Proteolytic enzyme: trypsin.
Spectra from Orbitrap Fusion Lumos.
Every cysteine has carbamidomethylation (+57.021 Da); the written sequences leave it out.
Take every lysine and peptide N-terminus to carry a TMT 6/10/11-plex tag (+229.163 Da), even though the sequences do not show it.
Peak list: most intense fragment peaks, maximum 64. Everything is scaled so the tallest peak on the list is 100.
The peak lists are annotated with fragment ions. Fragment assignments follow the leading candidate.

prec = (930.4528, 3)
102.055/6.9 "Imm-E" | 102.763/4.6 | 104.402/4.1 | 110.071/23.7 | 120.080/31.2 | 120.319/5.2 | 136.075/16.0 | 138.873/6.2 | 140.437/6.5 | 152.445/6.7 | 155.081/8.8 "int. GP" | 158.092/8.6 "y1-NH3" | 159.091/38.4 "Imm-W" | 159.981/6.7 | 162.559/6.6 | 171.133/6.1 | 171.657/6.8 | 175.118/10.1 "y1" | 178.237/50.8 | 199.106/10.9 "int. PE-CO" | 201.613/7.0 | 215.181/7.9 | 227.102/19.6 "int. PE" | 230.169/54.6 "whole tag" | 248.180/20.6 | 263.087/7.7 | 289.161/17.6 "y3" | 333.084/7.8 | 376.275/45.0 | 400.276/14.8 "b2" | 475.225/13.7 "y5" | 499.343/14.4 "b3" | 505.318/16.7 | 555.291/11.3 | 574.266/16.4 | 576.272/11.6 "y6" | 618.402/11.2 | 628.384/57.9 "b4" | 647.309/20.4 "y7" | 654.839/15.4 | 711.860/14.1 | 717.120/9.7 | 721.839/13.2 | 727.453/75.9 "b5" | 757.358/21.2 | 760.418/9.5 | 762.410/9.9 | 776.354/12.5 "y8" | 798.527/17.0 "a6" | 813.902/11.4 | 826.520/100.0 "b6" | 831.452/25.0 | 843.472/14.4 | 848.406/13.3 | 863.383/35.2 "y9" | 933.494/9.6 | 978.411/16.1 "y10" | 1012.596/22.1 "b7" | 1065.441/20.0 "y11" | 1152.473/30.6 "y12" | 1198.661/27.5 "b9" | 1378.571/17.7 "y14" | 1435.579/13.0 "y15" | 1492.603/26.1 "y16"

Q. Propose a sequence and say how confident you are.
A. GIVEVVWEGVGGPESSDSEATGEGGR
Conf.: 0.99

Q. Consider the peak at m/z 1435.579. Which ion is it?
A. You are looking at y15 at m/z 1435.579, which corresponds to the last 15 residues (GPESSDSEATGEGGR), charge 1+.

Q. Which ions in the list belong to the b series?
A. b2, b3, b4, b5, b6, b7 and b9.

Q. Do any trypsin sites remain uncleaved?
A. None were missed.

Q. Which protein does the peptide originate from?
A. Paralemmin 3 (PALM3, A0ABI8ASW0), residues 287 to 312.